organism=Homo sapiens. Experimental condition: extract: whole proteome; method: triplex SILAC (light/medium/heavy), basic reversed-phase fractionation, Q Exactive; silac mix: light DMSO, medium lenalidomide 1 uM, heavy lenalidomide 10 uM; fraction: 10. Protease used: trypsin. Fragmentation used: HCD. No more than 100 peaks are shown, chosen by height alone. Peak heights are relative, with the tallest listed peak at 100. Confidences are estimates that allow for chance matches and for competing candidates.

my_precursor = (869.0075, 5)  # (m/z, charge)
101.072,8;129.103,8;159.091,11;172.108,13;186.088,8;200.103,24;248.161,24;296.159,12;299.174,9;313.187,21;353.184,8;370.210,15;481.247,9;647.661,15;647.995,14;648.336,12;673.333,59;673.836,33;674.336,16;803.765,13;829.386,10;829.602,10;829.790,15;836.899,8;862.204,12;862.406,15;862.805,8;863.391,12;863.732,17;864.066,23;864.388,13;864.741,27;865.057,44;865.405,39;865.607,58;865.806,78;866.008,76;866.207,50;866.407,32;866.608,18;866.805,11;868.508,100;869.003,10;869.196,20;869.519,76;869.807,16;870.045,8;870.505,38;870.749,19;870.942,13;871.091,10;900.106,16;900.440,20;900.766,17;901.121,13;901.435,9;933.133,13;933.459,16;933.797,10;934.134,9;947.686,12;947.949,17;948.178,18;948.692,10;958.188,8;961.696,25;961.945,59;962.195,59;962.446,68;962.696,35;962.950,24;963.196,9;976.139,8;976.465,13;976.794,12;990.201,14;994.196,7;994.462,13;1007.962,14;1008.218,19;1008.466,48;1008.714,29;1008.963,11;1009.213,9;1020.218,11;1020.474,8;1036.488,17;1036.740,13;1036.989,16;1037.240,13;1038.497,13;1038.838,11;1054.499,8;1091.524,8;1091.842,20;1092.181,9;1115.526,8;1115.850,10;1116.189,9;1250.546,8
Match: QALGQGGEEQAC(cam)WEVGEDKQAEPGGRLDIREEAEGSPETK [0.90]
Chemical formula: C179H282N54O70S | Error: +2.8 ppm | Share of listed intensity explained: 33% | Measured neutral mass: 4340.001 Da | Stretches of unproven order: Q1-A2, Q5-A11, C12-W13, G16-E22, P23-D28, I29-E38, T39-K40
Ion assignments:
| m/z | ion |
|---|---|
| 101.072 | a1 |
| 129.103 | y1-H2O |
| 159.091 | imm(W) |
| 172.108 | a2 |
| 200.103 | b2 |
| 248.161 | y2 |
| 296.159 | b3-NH3 |
| 299.174 | internal LGQ |
| 313.187 | b3 |
| 353.184 | b4-NH3 |
| 370.210 | b4 |
| 481.247 | b5-NH3 |
| 647.661 | y18+++ |
| 647.995 | y18+++ M+1 |
| 648.336 | y18+++ M+2 |
| 673.333 | y12++ |
| 673.836 | y12++ M+1 |
| 674.336 | y12++ M+2 |
| 865.405 | precursor-H2O^5 |
| 865.607 | precursor-NH3^5 |
| 865.806 | precursor-NH3^5 M+1 |
| 866.008 | precursor-NH3^5 M+2 |
| 866.207 | precursor-NH3^5 M+3 |
| 869.003 | precursor^5 |
| 900.106 | y25+++ |
| 900.440 | y25+++ M+1 |
| 933.133 | y26+++ |
| 976.139 | y27+++ |
| 1091.524 | y29+++ |